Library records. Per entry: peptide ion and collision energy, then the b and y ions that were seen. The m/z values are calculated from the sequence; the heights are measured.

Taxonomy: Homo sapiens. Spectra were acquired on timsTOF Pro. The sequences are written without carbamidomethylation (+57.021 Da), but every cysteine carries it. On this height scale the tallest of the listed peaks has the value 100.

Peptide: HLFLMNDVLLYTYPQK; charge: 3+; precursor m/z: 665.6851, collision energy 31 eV
    535.287|100 y4
    275.171|69 y2
    511.303|60 b4
    799.418|59 y13++
    372.224|56 y3
    636.335|55 y5
    321.675|53 b5++
    398.219|45 b3
    799.398|45 y6
    485.744|44 b8++
    1083.566|41 b9
    677.356|40 y11++
    642.343|33 b5
    1196.650|28 b10
    912.483|27 y7
    871.413|21 b7
    970.482|21 b8
    1025.567|14 y8

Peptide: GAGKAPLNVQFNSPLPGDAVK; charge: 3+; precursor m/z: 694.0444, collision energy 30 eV
    355.203|100 b8++
    586.320|100 y6
    542.301|88 b11++
    482.272|85 b6
    499.269|83 y10++
    442.248|82 y9++
    796.456|78 y8
    808.468|77 b9
    936.526|69 b10
    404.737|65 b9++
    468.767|64 b10++
    636.833|63 y12++
    599.322|62 b12++
    747.907|56 b15++
    883.488|55 y9
    699.404|51 y7
    1144.600|49 y11
    709.399|26 b8
    595.356|12 b7
    997.531|12 y10

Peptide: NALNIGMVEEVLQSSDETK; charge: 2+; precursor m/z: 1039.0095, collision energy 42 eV
    492.230|100 y4
    413.214|79 b4
    579.262|59 y5
    1363.659|53 y12
    1411.725|49 b13
    794.353|46 y7
    1498.757|44 b14
    666.294|41 y6
    1006.505|38 y9
    526.298|31 b5
    813.429|24 b8
    1264.590|24 y11
    1283.666|24 b12
    1551.721|24 y14
    907.437|23 y8
    1170.582|12 b11
    942.471|10 b9